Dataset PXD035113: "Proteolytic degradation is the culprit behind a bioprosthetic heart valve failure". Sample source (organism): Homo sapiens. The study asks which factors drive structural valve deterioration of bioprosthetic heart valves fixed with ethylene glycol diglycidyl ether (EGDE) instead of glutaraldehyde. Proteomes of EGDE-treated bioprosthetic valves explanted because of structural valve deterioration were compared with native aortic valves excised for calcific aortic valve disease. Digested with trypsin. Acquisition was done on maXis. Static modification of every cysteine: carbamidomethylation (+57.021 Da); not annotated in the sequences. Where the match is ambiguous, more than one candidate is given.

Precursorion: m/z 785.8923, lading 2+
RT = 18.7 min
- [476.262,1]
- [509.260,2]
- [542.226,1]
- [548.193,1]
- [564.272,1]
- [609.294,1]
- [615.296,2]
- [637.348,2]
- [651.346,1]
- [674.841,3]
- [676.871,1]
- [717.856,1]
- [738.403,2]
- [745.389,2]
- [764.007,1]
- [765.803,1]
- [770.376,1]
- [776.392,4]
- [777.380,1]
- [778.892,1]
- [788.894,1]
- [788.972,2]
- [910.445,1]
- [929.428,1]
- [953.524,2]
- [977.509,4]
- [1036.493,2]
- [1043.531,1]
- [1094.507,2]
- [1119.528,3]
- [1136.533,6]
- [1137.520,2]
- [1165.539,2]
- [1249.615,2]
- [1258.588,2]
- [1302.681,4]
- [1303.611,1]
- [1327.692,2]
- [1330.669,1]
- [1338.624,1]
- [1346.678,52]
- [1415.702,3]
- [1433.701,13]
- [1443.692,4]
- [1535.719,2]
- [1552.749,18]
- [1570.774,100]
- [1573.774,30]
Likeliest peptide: HSPICHTTMAFLR
Confidence: 0.90
Modified residues: only the fixed ones | Formula: C68H107N21O18S2 | Bond coverage: 6 of 12 | From protein: Integrin alpha-IIb (ITGA2B, P08514) | Location: 572-584
Peak annotations: 637.348 (y5), 738.403 (y6), 1136.533 (y9), 1249.615 (y10), 1346.678 (y11), 1415.702 (y12-18), 1433.701 (y12)